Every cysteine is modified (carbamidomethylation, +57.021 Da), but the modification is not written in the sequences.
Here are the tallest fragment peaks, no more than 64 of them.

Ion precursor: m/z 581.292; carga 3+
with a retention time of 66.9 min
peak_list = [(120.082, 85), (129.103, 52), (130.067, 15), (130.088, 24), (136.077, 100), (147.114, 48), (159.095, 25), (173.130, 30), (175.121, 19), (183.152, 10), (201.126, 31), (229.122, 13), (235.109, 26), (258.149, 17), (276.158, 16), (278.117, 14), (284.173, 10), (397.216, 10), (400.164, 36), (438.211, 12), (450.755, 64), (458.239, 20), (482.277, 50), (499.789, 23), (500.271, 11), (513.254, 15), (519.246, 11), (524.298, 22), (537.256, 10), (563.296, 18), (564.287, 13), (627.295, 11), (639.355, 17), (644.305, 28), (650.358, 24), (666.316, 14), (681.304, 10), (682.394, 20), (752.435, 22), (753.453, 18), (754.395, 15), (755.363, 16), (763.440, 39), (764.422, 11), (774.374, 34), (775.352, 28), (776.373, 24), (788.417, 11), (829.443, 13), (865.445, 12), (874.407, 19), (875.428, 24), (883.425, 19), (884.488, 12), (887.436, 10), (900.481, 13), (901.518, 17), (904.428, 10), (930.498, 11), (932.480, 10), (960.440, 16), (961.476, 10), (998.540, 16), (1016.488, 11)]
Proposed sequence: WGPPGGEMTFSIPTHK
Confidence in the match: near certain
Explained intensity: 27%
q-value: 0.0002
Neutral mass: 1740.854 Da
Specificity: one end was not made by the enzyme
Residues the ladder does not order: W1-P4, G5-E7, S11-I12, P13-T14
Fragment matches:
ion	m/z
imm. F	120.082
y1-H2O	129.103
y4	482.277
y1	147.114
y12-NH3^2	644.305
imm. W	159.095
y1-NH3	130.088
y6	682.394
y7	829.443
b4	438.211
y8	930.498
b7	681.304
y2	284.173

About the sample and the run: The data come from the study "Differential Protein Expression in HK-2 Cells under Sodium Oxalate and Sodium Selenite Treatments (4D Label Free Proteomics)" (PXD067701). The sample originates from Homo sapiens. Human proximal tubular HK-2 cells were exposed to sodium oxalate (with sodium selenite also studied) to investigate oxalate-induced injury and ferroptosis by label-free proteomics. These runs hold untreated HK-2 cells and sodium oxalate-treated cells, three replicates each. Sample conditions: strain: HK-2; material: cells. For digestion, trypsin was used. Spectra were acquired by HCD fragmentation; the instrument was Q Exactive.